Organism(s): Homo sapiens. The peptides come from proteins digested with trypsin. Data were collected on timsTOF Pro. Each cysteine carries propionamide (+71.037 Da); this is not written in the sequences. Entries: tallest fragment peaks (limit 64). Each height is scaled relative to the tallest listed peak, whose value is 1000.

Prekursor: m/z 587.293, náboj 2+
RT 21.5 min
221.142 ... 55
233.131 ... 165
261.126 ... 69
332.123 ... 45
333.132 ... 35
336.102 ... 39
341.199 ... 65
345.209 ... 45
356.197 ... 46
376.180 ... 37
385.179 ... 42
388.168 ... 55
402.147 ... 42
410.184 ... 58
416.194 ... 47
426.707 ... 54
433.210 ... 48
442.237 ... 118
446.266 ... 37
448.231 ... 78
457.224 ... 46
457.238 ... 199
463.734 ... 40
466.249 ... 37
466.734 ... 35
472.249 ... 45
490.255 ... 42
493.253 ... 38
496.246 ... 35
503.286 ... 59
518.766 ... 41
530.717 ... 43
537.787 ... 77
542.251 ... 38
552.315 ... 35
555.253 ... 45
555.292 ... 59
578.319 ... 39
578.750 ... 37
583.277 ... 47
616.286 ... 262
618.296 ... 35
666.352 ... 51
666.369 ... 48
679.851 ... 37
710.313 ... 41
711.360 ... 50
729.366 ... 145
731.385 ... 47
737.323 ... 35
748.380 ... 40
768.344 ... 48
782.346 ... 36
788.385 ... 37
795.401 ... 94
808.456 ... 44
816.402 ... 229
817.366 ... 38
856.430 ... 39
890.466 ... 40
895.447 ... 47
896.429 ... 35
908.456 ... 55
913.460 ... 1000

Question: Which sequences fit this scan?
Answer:
* M[Oxidation]IPSLCTHGK | 0.99

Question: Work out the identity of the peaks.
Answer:
a2 233.131
b2 261.126
y3 341.199
y4 442.237
y8-H2O++ 448.231
y8++ 457.238
prec-CH4SO++ 555.292
y5 616.286
y6-H2O 711.360
y6 729.366
y7 816.402
y8-H2O 895.447
y8-NH3 896.429
y8 913.460

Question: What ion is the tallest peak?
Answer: m/z 913.460 is y8: the last 8 residues (PSLCTHGK), charge 1+.

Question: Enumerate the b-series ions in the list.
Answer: b2.